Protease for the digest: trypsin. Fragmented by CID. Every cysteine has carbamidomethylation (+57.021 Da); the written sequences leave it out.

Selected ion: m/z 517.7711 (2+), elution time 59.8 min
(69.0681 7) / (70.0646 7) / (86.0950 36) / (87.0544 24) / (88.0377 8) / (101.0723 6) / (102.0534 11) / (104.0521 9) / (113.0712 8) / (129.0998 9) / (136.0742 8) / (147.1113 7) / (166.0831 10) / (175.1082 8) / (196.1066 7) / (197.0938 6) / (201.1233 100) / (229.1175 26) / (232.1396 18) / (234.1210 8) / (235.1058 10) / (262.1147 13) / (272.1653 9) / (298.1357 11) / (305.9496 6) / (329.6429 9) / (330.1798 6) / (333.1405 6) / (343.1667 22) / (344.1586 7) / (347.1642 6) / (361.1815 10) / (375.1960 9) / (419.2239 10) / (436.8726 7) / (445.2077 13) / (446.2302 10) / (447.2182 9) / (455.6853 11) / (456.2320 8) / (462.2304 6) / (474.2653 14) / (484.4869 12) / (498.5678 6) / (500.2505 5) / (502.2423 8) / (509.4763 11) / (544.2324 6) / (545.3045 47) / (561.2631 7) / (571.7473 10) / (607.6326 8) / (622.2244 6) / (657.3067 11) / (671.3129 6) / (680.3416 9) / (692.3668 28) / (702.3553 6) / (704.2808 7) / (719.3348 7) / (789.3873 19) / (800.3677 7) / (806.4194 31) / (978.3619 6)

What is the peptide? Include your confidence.
DLNFALEGR, 0.99

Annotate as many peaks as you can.
232.14 = y2, 361.18 = y3, 474.27 = y4, 545.30 = y5, 692.37 = y6, 806.42 = y7, 229.12 = b2, 343.17 = b3, 561.26 = b5, 344.16 = y3-NH3, 789.39 = y7-NH3, 544.23 = b5-NH3, 88.04 = a1, 201.12 = a2, 86.10 = immonium L/I, 87.05 = immonium N, 102.05 = immonium E